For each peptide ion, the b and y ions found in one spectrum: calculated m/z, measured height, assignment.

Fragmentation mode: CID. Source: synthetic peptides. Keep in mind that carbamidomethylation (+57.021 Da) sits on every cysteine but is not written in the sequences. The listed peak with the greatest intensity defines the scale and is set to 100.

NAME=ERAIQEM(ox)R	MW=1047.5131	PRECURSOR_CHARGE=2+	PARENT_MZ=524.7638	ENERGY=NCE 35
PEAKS
322.154(45) [y2+]; 460.243(100) [y7++]; 470.272(18) [b4+]; 727.373(100) [b6+]; 763.377(9) [y6+]

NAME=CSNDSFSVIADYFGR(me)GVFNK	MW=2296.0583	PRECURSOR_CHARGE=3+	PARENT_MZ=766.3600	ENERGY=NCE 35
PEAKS
248.070(5) [b2+]; 362.113(2) [b3+]; 367.719(2) [y6++]; 408.224(4) [y3+]; 469.764(3) [y8++]; 477.140(7) [b4+]; 551.296(11) [y9++]; 564.172(6) [b5+]; 608.809(5) [y10++]; 644.328(9) [y11++]
700.870(19) [y12++]; 711.240(4) [b6+]; 734.431(17) [y6+]; 750.404(23) [y13++]; 791.452(4) [y7+]; 793.920(44) [y14++]; 798.272(2) [b7+]; 867.383(50) [b15++]; 895.894(3) [b16++]; 897.341(7) [b8+]
910.970(48) [y16++]; 938.521(6) [y8+]; 945.428(4) [b17++]; 968.484(23) [y17++]; 1010.425(4) [b9+]; 1018.962(2) [b18++]; 1025.505(100) [y18++]; 1069.021(19) [y19++]; 1075.984(4) [b19++]; 1101.584(3) [y9+]
1196.489(2) [b11+]; 1216.611(2) [y10+]

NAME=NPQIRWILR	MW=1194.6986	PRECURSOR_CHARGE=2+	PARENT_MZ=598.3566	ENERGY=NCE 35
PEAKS
175.119(20) [y1+]; 212.103(4) [b2+]; 288.203(19) [y2+]; 305.177(9) [b5++]; 340.162(15) [b3+]; 398.217(5) [b6++]; 401.287(14) [y3+]; 428.779(4) [y6++]; 453.246(8) [b4+]; 454.759(9) [b7++]
492.809(17) [y7++]; 511.301(14) [b8++]; 541.335(41) [y8++]; 587.366(49) [y4+]; 609.347(15) [b5+]; 743.468(5) [y5+]; 795.426(13) [b6+]; 856.552(5) [y6+]; 908.510(32) [b7+]; 984.610(2) [y7+]
1021.594(100) [b8+]

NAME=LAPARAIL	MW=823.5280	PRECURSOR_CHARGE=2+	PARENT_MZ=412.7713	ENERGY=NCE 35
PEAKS
185.128(8) [b2+]; 245.186(1) [y2+]; 282.181(3) [b3+]; 320.711(100) [y6++]; 347.224(8) [b7++]; 356.229(3) [y7++]; 640.414(18) [y6+]; 693.441(3) [b7+]

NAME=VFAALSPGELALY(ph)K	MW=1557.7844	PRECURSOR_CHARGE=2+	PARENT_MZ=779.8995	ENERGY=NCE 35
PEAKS
247.144(4) [b2+]; 318.181(8) [b3+]; 389.218(9) [b4+]; 390.142(10) [y2+]; 485.736(1) [y8++]; 502.302(24) [b5+]; 503.227(10) [y3+]; 529.252(1) [y9++]; 574.264(5) [y4+]; 585.794(2) [y10++]
589.334(13) [b6+]; 621.312(4) [y11++]; 656.831(16) [y12++]; 686.387(4) [b7+]; 687.348(6) [y5+]; 730.365(6) [y13++]; 743.409(3) [b8+]; 816.390(2) [y6+]; 872.451(3) [b9+]; 873.412(10) [y7+]
970.465(97) [y8+]; 985.535(4) [b10+]; 1056.572(8) [b11+]; 1057.497(100) [y9+]; 1169.656(7) [b12+]; 1170.581(24) [y10+]; 1241.618(13) [y11+]; 1312.655(5) [y12+]; 1412.686(2) [b13+]

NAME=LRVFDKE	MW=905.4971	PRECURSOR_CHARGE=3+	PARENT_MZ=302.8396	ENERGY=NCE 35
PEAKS
135.600(4) [b2++]; 148.060(4) [y1+]; 185.134(7) [b3++]; 258.668(15) [b4++]; 270.192(61) [b2+]; 276.155(9) [y2+]; 316.182(2) [b5++]; 319.163(24) [y5++]; 369.261(30) [b3+]; 391.182(80) [y3+]
397.214(100) [y6++]; 538.251(15) [y4+]

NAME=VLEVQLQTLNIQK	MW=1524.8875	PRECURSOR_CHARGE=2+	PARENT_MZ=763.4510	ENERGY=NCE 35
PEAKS
275.171(8) [y2+]; 342.202(14) [b3+]; 388.255(14) [y3+]; 441.271(12) [b4+]; 502.298(100) [y4+]; 543.319(2) [y9++]; 569.329(19) [b5+]; 592.854(4) [y10++]; 615.382(21) [y5+]; 657.375(10) [y11++]
682.413(34) [b6+]; 713.917(4) [y12++]; 716.430(47) [y6+]; 810.472(26) [b7+]; 844.489(51) [y7+]; 911.520(14) [b8+]; 957.573(49) [y8+]; 1024.604(61) [b9+]; 1085.631(46) [y9+]; 1138.647(17) [b10+]
1184.700(26) [y10+]; 1251.731(33) [b11+]; 1313.742(11) [y11+]; 1379.789(19) [b12+]